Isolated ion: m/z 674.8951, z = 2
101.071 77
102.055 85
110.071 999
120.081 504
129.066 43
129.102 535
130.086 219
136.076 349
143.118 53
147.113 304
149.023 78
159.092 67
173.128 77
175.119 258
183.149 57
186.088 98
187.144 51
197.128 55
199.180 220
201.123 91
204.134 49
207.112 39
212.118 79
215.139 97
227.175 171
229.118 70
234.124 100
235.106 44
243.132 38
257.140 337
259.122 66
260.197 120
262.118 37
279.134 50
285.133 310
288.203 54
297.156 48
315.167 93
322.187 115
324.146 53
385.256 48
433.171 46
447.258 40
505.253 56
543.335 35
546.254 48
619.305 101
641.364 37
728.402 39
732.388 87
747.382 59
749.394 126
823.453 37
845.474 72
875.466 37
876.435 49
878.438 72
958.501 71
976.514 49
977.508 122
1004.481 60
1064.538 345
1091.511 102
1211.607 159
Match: KGQVIDSFTIIK
Certainty: very high
Theoretical neutral mass: 1347.7762 Da | Mass error: -0.4 ppm | Matched intensity: 26% | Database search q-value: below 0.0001 | Protein: Purple acid phosphatase (A0A3Q0KN95) | Location: 430-441 | Measured neutral mass: 1347.776 Da
Peak identities:
Imm-Q	101.07
Imm-F	120.08
y(1)-H2O+	129.10
y(1)-NH3+	130.09
y(1)+	147.11
y(2)+	260.20
b(3)-NH3+	297.16
b(6)+	641.36
b(7)+	728.40
y(7)+	823.45
b(8)+	875.47
b(9)-H2O+	958.50
b(9)+	976.51
Further peaks fit a co-eluting peptide: HFSVEGQLEFR, charge 2, m/z 674.84; its peaks: y(1)+ 175.12, b(2)+ 285.13, y(2)+ 322.19, y(6)+ 749.39, y(7)+ 878.44, y(8)+ 977.51, y(9)+ 1064.54, y(10)+ 1211.61

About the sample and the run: Species of origin: Schistosoma mansoni. Sample details: material: male head; time: adult, 45 days after mouse infection; sex: male. The protease used was trypsin.